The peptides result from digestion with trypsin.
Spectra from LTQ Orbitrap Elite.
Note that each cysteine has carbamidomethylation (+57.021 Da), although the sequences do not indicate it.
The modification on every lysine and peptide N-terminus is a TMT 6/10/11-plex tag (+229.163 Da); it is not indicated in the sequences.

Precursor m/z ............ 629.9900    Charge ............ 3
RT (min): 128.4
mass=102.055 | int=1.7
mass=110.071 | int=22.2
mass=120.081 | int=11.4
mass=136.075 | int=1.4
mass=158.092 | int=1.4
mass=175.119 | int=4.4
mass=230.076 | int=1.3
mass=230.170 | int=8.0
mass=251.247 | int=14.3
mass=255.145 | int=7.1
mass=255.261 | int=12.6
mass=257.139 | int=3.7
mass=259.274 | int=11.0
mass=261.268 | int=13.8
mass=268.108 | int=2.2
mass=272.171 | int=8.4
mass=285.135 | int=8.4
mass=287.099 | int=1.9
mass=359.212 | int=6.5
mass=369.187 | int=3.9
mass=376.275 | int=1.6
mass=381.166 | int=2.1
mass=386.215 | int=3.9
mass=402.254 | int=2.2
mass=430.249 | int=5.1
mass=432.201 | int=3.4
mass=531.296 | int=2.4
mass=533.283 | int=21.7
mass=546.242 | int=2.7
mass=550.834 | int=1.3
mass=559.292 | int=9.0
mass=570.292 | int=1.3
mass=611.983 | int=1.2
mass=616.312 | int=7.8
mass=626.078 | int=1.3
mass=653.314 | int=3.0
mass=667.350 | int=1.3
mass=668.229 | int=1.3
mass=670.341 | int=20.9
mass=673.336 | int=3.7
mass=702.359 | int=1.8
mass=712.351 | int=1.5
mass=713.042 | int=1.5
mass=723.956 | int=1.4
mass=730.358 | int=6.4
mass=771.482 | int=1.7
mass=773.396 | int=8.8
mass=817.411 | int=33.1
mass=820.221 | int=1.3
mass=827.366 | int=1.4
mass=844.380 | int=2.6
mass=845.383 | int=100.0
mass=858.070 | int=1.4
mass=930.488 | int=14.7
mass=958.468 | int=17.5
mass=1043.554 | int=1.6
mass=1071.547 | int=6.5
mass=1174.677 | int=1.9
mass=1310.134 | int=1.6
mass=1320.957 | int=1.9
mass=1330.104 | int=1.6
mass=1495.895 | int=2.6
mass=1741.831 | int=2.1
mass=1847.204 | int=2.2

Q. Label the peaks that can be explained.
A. 175.119 (y1); 272.171 (y2); 386.215 (y3); 533.283 (y4); 670.341 (y5); 817.411 (y6); 930.488 (y7); 359.212 (b1); 430.249 (b2); 559.292 (b3); 616.312 (b4); 673.336 (b5); 730.358 (b6); 845.383 (b7); 958.468 (b8); 1071.547 (b9); 158.092 (y1-NH3); 255.145 (y2-NH3); 369.187 (y3-NH3); 653.314 (y5-NH3); 712.351 (b6-H2O); 827.366 (b7-H2O); 402.254 (a2); 531.296 (a3); 702.359 (a6); 1043.554 (a9); 230.076 (int. GGD); 257.139 (int. FH-CO); 285.135 (int. FH); 287.099 (int. GGGD); 432.201 (int. FHF); 546.242 (int. FHFN); 102.055 (imm. E); 110.071 (imm. H); 120.081 (imm. F); 230.170 (intact tag)

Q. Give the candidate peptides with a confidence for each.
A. EAEGGGDILFHFNPR (confidence 99%)

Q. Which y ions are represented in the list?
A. y1, y2, y3, y4, y5, y6 and y7.

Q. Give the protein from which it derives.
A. Galectin domain-containing protein (MGAL_10B027317, A0A8B6H9D5), residues 45 to 59.